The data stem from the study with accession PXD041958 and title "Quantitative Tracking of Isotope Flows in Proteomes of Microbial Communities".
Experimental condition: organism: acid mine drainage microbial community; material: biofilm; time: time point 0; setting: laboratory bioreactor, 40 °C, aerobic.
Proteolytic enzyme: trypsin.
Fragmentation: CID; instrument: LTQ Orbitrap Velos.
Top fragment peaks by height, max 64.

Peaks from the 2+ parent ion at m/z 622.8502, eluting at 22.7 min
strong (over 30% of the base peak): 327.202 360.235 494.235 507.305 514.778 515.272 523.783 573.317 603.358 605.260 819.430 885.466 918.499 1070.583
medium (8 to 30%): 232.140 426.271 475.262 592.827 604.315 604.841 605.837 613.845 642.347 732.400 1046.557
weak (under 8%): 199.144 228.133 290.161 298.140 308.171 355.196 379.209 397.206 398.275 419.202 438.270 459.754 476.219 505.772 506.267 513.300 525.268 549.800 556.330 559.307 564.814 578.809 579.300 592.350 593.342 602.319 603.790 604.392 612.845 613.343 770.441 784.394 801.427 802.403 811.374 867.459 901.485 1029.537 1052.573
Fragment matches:
ion	m/z
b2+	199.14
int(VQ)	228.13
b3+	327.20
y3+	360.24
a4+	398.28
b4+	426.27
y8++	459.75
y4+	475.26
b5+	513.30
y9-H2O++	514.78
y9-NH3++	515.27
y9++	523.78
y10++	573.32
y5+	603.36
prec-H2O++	613.85
b6+	642.35
y6+	732.40
b7+	770.44
y7-H2O+	801.43
y7-NH3+	802.40
y7+	819.43
b8-H2O+	867.46
b8+	885.47
y8+	918.50
y9-NH3+	1029.54
y9+	1046.56
b10-H2O+	1052.57
b10+	1070.58
Putative peptide: VVQVSEKDGKR
Estimated probability: 99%
Mods: none; Chemical formula: C52H93N17O18; Calculated monoisotopic mass: 1243.6884 Da; Backbone bonds with an ion: 9 of 10; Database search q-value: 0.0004